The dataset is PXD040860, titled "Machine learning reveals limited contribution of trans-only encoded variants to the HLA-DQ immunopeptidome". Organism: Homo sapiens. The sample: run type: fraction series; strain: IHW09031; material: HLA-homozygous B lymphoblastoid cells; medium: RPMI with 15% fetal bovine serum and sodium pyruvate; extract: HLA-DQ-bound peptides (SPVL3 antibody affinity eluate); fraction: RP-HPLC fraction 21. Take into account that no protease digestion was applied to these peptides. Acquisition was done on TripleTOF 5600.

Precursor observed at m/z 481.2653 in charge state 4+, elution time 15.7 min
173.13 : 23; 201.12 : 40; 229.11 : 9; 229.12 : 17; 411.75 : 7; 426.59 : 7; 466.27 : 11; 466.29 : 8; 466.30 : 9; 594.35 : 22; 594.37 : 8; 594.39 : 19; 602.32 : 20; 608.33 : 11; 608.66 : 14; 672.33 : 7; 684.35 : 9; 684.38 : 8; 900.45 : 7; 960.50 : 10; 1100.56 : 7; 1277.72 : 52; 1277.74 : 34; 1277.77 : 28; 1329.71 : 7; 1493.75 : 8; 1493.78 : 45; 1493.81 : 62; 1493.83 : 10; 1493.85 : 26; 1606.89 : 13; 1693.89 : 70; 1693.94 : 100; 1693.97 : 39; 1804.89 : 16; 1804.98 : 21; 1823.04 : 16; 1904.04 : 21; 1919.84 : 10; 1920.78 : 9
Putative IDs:
#1 VESITDIRADIDKKYR, 99%
Modifications: none
Formula: C83H140N24O28
Monoisotopic mass: 1921.0269 Da
Error: +2.7 ppm
Intensity explained: 41%
Backbone bonds with an ion: 8 of 15
Protein match: Lysosome-associated membrane glycoprotein 1 (LAMP1, P11279)
Protein's organism: Homo sapiens
Order not shown by the fragments: T5-D6, I7-D10, I11-D12, K14-R16
Annotated peaks:
173.13 : 23 [unassigned]; 201.12 : 40 [a2]; 229.11 : 9 [unassigned]; 229.12 : 17 [b2]; 411.75 : 7 [y6 2+]; 426.59 : 7 [y10 3+]; 466.27 : 11 [y3]; 466.29 : 8 [unassigned]; 466.30 : 9 [unassigned]; 594.35 : 22 [unassigned]; 594.37 : 8 [y4]; 594.39 : 19 [unassigned]; 602.32 : 20 [unassigned]; 608.33 : 11 [y15 3+]; 608.66 : 14 [y15 3+ isotope]; 672.33 : 7 [unassigned]; 684.35 : 9 [unassigned]; 684.38 : 8 [unassigned]; 900.45 : 7 [unassigned]; 960.50 : 10 [unassigned]; 1100.56 : 7 [b10]; 1277.72 : 52 [unassigned]; 1277.74 : 34 [y10]; 1277.77 : 28 [unassigned]; 1329.71 : 7 [unassigned]; 1493.75 : 8 [unassigned]; 1493.78 : 45 [unassigned]; 1493.81 : 62 [y12]; 1493.83 : 10 [unassigned]; 1493.85 : 26 [unassigned]; 1606.89 : 13 [y13]; 1693.89 : 70 [unassigned]; 1693.94 : 100 [y14]; 1693.97 : 39 [unassigned]; 1804.89 : 16 [unassigned]; 1804.98 : 21 [y15-H2O]; 1823.04 : 16 [unassigned]; 1904.04 : 21 [unassigned]; 1919.84 : 10 [unassigned]; 1920.78 : 9 [unassigned]